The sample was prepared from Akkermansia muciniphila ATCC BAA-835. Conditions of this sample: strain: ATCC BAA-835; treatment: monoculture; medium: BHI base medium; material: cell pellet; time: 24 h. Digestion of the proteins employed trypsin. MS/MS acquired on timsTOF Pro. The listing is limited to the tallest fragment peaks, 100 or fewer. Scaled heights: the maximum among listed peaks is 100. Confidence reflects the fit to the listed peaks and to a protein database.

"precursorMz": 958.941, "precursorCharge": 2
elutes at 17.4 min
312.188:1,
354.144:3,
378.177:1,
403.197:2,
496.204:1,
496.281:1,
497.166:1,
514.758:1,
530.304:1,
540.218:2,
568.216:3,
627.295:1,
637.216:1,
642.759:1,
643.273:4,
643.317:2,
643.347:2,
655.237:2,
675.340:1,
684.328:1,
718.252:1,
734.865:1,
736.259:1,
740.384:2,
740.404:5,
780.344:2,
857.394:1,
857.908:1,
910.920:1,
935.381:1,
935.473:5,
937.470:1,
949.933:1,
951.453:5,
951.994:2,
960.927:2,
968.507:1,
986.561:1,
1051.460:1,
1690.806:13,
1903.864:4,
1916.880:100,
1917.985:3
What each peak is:
- a4, 540.22
- b4, 568.22
- b5, 655.24
- y12 2+, 675.34
- y13-H2O 2+, 734.87
- y15-NH3 2+, 857.39
- y8, 935.47
- parent-H2O 2+, 949.93
- parent, 1916.88
Sequences that fit:
1) WDEHSPVMPAGQFPYR	60%
Neutral mass: 1915.867 Da